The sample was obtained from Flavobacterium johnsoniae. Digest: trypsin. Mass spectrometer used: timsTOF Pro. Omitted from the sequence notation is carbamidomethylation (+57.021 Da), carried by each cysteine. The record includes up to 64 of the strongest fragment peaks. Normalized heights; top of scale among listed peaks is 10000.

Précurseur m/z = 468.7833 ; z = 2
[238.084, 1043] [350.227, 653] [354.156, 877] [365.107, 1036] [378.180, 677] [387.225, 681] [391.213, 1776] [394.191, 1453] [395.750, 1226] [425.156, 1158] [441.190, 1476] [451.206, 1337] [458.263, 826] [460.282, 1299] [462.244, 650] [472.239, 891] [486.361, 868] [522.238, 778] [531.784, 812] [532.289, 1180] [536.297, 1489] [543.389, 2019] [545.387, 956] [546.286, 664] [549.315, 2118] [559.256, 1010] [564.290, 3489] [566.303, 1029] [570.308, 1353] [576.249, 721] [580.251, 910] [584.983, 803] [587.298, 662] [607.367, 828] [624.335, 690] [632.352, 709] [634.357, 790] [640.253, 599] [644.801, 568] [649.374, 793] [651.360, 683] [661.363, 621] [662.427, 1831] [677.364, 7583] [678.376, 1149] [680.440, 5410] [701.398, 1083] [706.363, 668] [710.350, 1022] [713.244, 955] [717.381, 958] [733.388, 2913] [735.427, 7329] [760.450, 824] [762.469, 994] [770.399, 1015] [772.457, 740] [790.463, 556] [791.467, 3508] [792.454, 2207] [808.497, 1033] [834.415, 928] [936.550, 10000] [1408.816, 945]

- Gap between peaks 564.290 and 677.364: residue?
  Spacing 113.074 -> leucine or isoleucine (L/I), residue mass 113.084.

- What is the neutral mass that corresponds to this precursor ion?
  Taking the proton mass 1.00728 off the m/z and then multiplying by 2 gives 935.552 Da.

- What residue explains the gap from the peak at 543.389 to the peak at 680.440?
  The two peaks differ by 137.051; this matches histidine (H), residue mass 137.059.

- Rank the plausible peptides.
  GAQHGILIK 99%

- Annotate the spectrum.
  387.225,b8-NH3++
394.191,b4
451.206,b5
486.361,y4
536.297,a6
543.389,y5
546.286,b6-H2O
564.290,b6
677.364,b7
680.440,y6
762.469,a8
772.457,b8-H2O
790.463,b8
791.467,y7-NH3
808.497,y7

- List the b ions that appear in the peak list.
  b4, b5, b6, b7 and b8.

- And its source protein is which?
  Copper-translocating P-type ATPase (BKM63_02265, A0A1J7CWT0), residues 508 to 516 (other genes whose proteins hold it: 1).

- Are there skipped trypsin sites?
  Count: 0.

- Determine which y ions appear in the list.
  y4, y5, y6 and y7.